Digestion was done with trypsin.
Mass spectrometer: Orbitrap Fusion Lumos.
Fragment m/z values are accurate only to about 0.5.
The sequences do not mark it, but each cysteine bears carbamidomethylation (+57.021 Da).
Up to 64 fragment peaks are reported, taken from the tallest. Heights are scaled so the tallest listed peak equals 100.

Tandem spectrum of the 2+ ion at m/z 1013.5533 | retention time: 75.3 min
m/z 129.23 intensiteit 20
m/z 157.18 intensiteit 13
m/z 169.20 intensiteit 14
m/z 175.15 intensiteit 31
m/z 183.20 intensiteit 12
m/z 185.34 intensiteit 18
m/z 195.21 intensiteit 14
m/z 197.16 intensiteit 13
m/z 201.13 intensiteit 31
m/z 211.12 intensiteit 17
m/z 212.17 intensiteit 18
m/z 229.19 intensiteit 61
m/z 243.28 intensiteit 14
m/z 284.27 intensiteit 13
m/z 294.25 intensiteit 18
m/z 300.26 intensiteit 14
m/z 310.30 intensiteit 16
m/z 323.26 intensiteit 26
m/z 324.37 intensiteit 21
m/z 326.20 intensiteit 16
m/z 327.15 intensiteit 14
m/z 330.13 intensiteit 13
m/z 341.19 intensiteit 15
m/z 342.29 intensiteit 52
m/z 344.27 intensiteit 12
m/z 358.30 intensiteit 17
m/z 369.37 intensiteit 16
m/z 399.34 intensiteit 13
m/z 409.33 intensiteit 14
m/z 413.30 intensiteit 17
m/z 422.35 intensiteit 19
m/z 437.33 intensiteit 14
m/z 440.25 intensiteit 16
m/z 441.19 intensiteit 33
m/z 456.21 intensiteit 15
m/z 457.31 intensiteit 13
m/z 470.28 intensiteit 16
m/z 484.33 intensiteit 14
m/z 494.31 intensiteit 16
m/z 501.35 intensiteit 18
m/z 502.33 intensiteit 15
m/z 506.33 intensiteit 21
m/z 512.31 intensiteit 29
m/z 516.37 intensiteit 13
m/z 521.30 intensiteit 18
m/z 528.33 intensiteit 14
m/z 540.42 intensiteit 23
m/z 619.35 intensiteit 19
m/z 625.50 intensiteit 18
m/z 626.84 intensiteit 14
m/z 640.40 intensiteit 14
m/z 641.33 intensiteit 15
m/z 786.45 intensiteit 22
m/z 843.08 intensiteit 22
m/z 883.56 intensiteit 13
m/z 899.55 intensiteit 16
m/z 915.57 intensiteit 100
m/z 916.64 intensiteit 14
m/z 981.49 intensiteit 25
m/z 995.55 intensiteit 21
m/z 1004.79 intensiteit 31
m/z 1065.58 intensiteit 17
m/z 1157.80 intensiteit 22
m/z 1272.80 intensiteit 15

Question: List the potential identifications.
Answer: EVLIGIEDNKPQAISMLR - 0.99

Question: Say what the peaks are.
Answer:
m/z 157.18: y1-H2O
m/z 175.15: y1
m/z 201.13: a2
m/z 211.12: b2-H2O
m/z 229.19: b2
m/z 342.29: b3
m/z 437.33: b4-H2O
m/z 484.33: a5
m/z 494.31: b5-H2O
m/z 506.33: y4
m/z 512.31: b5
m/z 619.35: y5
m/z 625.50: b6
m/z 786.45: y14^2
m/z 843.08: y15^2
m/z 899.55: y16^2
m/z 915.57: y8
m/z 916.64: y8 isotope
m/z 1004.79: precursor-H2O^2
m/z 1157.80: y10
m/z 1272.80: y11